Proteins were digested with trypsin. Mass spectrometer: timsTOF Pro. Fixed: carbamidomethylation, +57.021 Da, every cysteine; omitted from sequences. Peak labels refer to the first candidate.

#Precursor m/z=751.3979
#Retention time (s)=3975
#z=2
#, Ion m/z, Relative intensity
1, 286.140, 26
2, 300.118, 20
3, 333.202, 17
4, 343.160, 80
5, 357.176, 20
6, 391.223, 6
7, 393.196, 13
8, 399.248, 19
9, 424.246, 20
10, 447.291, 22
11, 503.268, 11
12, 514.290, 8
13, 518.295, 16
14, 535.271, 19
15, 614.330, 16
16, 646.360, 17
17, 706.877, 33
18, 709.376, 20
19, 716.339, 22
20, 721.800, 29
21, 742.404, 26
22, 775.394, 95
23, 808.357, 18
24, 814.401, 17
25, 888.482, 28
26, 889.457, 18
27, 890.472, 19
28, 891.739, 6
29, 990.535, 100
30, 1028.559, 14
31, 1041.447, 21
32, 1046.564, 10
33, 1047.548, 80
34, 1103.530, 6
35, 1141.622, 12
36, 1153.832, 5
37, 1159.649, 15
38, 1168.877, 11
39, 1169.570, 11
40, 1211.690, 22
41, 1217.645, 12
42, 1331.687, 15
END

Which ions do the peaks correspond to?
518.295 [y4], 646.360 [y5 +Q], 775.394 [y6 +E], 888.482 [y7 +I], 1046.564 [y9 +GT], 1159.649 [y10 +I], 1331.687 [y12 +DG], 286.140 [b3 +AVD], 343.160 [b4 +G], 1141.622 [y10-H2O], 706.877 [y13-H2O++], 709.376 [b8-H2O], 742.404 [precursor-H2O++]

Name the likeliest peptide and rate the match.
AVDGIGTIEQITER (prob. 99%)

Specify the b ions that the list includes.
b3 and b4.

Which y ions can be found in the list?
y4, y5, y6, y7, y9, y10 and y12.

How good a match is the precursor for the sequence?
+1.9 ppm, based on a calculated m/z of 751.3965.

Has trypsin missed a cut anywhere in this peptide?
There are none.